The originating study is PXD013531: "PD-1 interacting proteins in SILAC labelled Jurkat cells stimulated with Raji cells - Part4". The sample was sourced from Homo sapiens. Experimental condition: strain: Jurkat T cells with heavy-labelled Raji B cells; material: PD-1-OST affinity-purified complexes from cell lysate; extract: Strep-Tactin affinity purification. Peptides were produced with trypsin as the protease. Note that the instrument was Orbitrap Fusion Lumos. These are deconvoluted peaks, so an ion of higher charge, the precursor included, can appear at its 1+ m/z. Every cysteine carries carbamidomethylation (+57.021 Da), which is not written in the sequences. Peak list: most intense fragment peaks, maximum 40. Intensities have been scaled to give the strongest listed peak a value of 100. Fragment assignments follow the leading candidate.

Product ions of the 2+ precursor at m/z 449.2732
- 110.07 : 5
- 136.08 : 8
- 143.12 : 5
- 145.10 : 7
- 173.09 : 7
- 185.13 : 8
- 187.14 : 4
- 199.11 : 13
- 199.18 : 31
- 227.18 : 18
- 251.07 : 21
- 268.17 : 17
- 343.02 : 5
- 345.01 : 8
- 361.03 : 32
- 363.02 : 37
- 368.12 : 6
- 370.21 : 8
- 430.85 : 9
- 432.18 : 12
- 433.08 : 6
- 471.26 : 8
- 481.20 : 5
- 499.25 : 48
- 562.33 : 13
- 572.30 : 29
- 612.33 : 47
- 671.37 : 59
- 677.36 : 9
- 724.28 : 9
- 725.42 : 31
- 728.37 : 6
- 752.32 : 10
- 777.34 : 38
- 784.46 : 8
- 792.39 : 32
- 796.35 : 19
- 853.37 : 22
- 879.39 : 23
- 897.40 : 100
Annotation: y1+ +R(+10) = 185.13; y4+ +SQA = 471.26; y5+ +T = 572.30; y6+ +V = 671.37; y7+ +L = 784.46; b2+ +LL = 227.18; a2+ = 199.18
Interpretation: LLVTSQAR(+10)
Estimated confidence: 99%
Monoisotopic mass: 896.5319 Da | Error: -0.0 ppm | Matched intensity: 21% | Backbone bonds with an ion: 5 of 7 | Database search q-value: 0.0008 | Protein's organism: Homo sapiens | Neutral mass: 896.532 Da